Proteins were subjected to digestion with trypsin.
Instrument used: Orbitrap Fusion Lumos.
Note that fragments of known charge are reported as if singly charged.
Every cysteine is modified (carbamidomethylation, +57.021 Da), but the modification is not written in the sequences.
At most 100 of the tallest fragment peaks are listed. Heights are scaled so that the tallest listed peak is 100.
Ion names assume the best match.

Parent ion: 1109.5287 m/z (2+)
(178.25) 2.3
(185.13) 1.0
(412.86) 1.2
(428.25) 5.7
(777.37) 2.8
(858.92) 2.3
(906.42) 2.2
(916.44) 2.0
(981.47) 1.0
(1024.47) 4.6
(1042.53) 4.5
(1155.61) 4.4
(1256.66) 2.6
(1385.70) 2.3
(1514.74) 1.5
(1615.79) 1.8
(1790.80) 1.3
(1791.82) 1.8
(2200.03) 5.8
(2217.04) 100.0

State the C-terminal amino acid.
Arginine (R)

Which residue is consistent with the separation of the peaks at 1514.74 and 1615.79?
Gap 101.05: threonine (T), residue mass 101.05.

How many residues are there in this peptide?
20 residues in total.

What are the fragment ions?
m/z 185.13: y(1)
m/z 428.25: y(4)
m/z 777.37: y(7)
m/z 858.92: y(15)++
m/z 906.42: y(8)
m/z 916.44: y(16)++
m/z 1024.47: y(18)++
m/z 1042.53: y(9)
m/z 1155.61: y(10)
m/z 1256.66: y(11)
m/z 1385.70: y(12)
m/z 1514.74: y(13)
m/z 1615.79: y(14)
m/z 1790.80: b(16)
m/z 1791.82: b(16) 13C

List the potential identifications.
GLSEDTTEETLK(+8)ESFDGSVR(+10), 99%

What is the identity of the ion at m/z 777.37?
Identity of m/z 777.37: y(7) - the last 7 residues (SFDGSVR), charge 1+.

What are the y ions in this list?
y1, y4, y7, y8, y9, y10, y11, y12, y13, y14, y15, y16 and y18.